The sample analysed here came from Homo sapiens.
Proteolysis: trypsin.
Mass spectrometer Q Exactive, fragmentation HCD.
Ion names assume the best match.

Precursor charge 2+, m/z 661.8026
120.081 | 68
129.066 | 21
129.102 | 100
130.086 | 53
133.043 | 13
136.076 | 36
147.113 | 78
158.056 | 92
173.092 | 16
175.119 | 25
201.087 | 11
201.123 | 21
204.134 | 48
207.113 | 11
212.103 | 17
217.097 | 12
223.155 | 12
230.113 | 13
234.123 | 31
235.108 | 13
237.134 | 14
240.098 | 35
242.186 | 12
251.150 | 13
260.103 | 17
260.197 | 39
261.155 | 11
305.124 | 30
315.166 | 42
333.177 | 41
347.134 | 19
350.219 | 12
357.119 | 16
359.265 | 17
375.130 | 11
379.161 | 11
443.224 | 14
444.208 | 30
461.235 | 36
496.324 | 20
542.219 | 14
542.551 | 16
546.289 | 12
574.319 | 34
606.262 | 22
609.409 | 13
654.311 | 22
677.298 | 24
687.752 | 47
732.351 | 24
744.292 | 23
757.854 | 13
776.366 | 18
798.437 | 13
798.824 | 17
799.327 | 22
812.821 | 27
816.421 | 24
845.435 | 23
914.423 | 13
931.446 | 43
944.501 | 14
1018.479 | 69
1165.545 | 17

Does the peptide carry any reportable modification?
Yes, the peptide is modified: carbamylation on the N-terminus.

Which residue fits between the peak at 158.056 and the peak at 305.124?
The gap is 147.068, which matches phenylalanine (F), residue mass 147.068.

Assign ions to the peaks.
147.11 = y1 +K, 204.13 = y2 +G, 333.18 = y3 +E, 461.24 = y4 +Q, 574.32 = y5 +L, 816.42 = y7 +NQ, 931.45 = y8 +D, 1018.48 = y9 +S, 1165.55 = y10 +F, 158.06 = b1 +(carb)-N, 305.12 = b2 +F, 129.10 = y1-H2O, 130.09 = y1-NH3, 315.17 = y3-H2O, 443.22 = y4-H2O, 444.21 = y4-NH3, 914.42 = y8-NH3, 375.13 = b3-NH3, 207.11 = internal FS-CO, 217.10 = internal FS-H2O, 235.11 = internal FS, 120.08 = imm(F)

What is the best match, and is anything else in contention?
(carb)-NFSDNQLQEGK [fairly high]